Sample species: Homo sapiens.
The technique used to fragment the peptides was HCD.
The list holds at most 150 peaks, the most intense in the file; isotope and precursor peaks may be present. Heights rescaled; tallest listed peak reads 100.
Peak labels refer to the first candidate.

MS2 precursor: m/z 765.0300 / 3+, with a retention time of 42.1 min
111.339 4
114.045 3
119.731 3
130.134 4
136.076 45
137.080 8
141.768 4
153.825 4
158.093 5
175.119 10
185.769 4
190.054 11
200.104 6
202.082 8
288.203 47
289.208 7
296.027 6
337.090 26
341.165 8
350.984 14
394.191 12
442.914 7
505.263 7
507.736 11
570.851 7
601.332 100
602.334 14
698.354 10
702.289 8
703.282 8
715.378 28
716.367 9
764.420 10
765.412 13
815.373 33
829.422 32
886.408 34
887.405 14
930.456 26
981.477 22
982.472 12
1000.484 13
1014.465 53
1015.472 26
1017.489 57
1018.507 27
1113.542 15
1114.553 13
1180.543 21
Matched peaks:
imm. Y 136.076
imm. Y M+1 137.080
y1-NH3 158.093
y1 175.119
AQ internal 200.104
b2 202.082
y2 288.203
y2 M+1 289.208
b9^2+ 507.736
y5 601.332
y5 M+1 602.334
y6-NH3 698.354
b6 702.289
y6 715.378
b7 815.373
y7 829.422
b8 886.408
b8 M+1 887.405
y8 930.456
y9-NH3 1000.484
b9 1014.465
b9 M+1 1015.472
y9 1017.489
b10 1113.542
b10 M+1 1114.553
y10 1180.543
First choice: SNAYHELAQVYSTNNPSELR
Estimated confidence: high
PTMs: none; Elemental formula: C98H149N29O35; Error: -3.9 ppm; Intensity explained: 74%; Bond coverage: 13 of 19; Observed mass: 2292.068 Da; Order not fixed by the main ion series: S1-N2, A3-E6, P16-E18